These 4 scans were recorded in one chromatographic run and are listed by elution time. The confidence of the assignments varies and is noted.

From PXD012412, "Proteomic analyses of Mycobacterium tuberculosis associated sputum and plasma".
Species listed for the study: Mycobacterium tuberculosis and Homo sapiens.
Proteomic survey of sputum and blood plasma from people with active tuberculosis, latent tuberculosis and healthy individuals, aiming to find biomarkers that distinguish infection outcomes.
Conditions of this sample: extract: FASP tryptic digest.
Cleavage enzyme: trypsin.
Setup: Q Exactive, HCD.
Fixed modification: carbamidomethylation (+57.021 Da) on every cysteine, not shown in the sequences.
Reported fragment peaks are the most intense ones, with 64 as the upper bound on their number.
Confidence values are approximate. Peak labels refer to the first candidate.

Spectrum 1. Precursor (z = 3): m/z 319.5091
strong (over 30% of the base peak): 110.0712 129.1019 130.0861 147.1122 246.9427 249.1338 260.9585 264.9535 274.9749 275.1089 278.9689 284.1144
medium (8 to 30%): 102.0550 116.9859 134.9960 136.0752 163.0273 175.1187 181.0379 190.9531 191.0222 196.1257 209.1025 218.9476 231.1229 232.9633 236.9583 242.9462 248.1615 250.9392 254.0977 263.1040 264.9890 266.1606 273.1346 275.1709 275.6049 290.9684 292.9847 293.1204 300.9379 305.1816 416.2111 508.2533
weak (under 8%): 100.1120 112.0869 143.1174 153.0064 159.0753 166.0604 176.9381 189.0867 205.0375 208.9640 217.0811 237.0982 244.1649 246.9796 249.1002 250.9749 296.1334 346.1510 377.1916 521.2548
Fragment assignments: 147.1122 y1, 248.1615 y2, 305.1816 y3, 521.2548 y5, 231.1229 y7^3+, 266.1606 b2, 129.1019 y1-18, 130.0861 y1-17, 416.2111 y4-18, 209.1025 y4-17^2+, 249.1338 b2-17, 102.0550 E immonium, 110.0712 H immonium
Likeliest peptide: KHAVSEGTK (confidence 99%)
Modifications: none | Formula: C40H69N13O14 | Bond coverage: 5 of 8

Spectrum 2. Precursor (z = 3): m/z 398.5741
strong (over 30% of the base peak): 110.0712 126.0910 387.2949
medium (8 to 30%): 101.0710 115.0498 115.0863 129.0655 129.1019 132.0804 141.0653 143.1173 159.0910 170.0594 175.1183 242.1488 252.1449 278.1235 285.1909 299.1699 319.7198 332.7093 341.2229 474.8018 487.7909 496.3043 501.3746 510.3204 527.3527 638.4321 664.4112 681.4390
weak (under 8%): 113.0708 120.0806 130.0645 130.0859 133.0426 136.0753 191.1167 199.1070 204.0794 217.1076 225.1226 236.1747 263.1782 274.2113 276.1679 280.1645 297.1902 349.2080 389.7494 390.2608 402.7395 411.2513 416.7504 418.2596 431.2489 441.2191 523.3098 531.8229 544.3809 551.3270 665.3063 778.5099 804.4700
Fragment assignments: none
Likeliest peptide: unassigned

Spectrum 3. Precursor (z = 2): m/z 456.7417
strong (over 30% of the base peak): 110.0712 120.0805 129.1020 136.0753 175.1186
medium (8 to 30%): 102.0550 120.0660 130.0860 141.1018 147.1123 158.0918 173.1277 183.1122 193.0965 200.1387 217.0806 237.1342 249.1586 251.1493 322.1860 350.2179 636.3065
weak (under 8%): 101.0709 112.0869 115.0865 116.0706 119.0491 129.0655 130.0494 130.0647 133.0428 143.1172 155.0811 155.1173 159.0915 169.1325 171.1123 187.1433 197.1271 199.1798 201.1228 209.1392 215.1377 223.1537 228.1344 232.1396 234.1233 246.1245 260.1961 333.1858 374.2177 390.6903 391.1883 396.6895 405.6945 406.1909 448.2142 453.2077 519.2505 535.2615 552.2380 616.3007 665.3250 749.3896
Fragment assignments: none
Likeliest peptide: no reliable match

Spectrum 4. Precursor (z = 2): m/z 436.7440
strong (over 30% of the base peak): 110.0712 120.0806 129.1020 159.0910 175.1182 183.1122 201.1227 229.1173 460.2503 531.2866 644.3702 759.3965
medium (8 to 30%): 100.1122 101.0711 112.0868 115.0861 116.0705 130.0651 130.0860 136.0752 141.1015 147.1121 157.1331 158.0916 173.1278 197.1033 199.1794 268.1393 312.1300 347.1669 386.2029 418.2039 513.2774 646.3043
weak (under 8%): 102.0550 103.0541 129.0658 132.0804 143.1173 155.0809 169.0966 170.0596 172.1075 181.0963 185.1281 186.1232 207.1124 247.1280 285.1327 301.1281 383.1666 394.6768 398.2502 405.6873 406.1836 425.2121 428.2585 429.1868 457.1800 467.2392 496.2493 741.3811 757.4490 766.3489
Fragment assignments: 247.1280 y2, 460.2503 y4, 531.2866 y5, 644.3702 y6, 759.3965 y7, 229.1173 b2, 741.3811 b7, 386.2029 y3-17, 513.2774 y5-18, 201.1227 a2, 398.2502 internal-LAGR, 112.0868 R-17 immonium
Likeliest peptide: LDLAGRDL (confidence 99%)
Modifications: none | Formula: C37H65N11O13 | Bond coverage: 6 of 7